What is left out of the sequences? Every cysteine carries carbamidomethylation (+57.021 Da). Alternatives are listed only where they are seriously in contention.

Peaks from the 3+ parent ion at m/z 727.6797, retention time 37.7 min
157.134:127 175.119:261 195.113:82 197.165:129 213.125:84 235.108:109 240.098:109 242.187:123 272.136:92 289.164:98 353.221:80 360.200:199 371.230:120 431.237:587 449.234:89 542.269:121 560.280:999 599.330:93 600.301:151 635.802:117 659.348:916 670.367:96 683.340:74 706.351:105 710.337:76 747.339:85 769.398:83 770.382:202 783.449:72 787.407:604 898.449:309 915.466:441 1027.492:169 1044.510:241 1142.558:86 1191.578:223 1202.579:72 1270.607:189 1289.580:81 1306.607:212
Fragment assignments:
175.119: y1
242.187: b2
272.136: y2-NH3
289.164: y2
353.221: b3-H2O
360.200: y3
371.230: b3
431.237: y4
449.234: y8-H2O²⁺
542.269: y5-H2O
560.280: y5
600.301: b5
659.348: y6
683.340: b6-CH4SO
706.351: prec-CH4SO³⁺
747.339: b6
769.398: y7-H2O
770.382: y7-NH3
787.407: y7
915.466: y8
1027.492: y9-NH3
1044.510: y9
1191.578: y10
1202.579: b10-CH4SO
1289.580: y11-NH3
1306.607: y11
Interpretation: KLENDM(ox)KDFEQQVEAANR
Estimated probability: 0.99
Molecular formula: C90H145N27O34S; Theoretical neutral mass: 2180.0168 Da; Cleavages seen: 15 of 17; Order not shown by the fragments: K1-L2, N4-D5

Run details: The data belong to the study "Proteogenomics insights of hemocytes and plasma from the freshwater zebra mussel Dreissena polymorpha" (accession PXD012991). The origin of the sample is Dreissena polymorpha. enzyme=trypsin. The spectra were recorded on Q Exactive.